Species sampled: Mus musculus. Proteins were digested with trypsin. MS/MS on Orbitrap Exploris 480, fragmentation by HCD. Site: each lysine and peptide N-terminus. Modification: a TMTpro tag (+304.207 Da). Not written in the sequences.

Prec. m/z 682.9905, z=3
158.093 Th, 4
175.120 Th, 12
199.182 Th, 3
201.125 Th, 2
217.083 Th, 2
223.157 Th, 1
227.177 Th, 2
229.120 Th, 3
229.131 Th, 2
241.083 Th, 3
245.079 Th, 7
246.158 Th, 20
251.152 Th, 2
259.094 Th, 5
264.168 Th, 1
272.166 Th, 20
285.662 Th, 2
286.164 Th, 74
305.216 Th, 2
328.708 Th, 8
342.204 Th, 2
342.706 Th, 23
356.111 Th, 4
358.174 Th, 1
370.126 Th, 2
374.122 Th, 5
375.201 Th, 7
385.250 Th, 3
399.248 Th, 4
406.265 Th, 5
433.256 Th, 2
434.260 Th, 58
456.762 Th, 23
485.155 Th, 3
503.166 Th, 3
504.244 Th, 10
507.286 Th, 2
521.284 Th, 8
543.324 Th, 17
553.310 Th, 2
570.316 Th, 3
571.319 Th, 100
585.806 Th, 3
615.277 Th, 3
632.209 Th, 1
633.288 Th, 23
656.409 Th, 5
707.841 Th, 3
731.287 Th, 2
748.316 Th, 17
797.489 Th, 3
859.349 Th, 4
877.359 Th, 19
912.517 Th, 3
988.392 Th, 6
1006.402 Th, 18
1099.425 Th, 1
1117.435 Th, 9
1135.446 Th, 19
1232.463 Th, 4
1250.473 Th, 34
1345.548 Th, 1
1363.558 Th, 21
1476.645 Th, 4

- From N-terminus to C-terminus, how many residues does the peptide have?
  Residues: 14.

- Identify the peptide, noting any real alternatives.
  {"EHLLDEEEDEEEAR": "99%"}

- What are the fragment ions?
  {"158.093": "y1-NH3", "175.120": "y1", "199.182": "int(LL-CO)", "201.125": "int(LD-CO)", "217.083": "int(DE-CO)", "223.157": "int(HL-CO)", "227.177": "int(LL)", "229.120": "int(LD)", "229.131": "y2-NH3", "241.083": "int(EE-H2O)", "245.079": "int(DE)", "246.158": "y2", "251.152": "int(HL)", "259.094": "int(EE)", "286.164": "b2²⁺", "305.216": "tag ion", "342.204": "int(LLD)", "342.706": "b3²⁺", "356.111": "int(DEE-H2O)", "358.174": "y3-NH3", "374.122": "int(DEE)", "375.201": "y3", "399.248": "b4²⁺", "406.265": "a1", "434.260": "b1", "456.762": "b5²⁺", "503.166": "int(DEEE)", "504.244": "y4", "521.284": "b6²⁺", "543.324": "a2", "553.310": "b2-H2O", "571.319": "b2", "585.806": "b7²⁺", "615.277": "y5-H2O", "633.288": "y5", "656.409": "a3", "707.841": "b9²⁺", "731.287": "y6-NH3", "748.316": "y6", "797.489": "b4", "859.349": "y7-H2O", "877.359": "y7", "912.517": "b5", "988.392": "y8-H2O", "1006.402": "y8", "1117.435": "y9-H2O", "1135.446": "y9", "1232.463": "y10-H2O", "1250.473": "y10", "1345.548": "y11-H2O", "1363.558": "y11", "1476.645": "y12"}

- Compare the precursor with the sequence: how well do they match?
  The error is +7.2 ppm, given a calculated m/z of 682.9856.

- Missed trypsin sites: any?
  There are none.

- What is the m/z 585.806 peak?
  The peak at m/z 585.806 belongs to b7²⁺, i.e. the first 7 residues (EHLLDEE), charge 2+.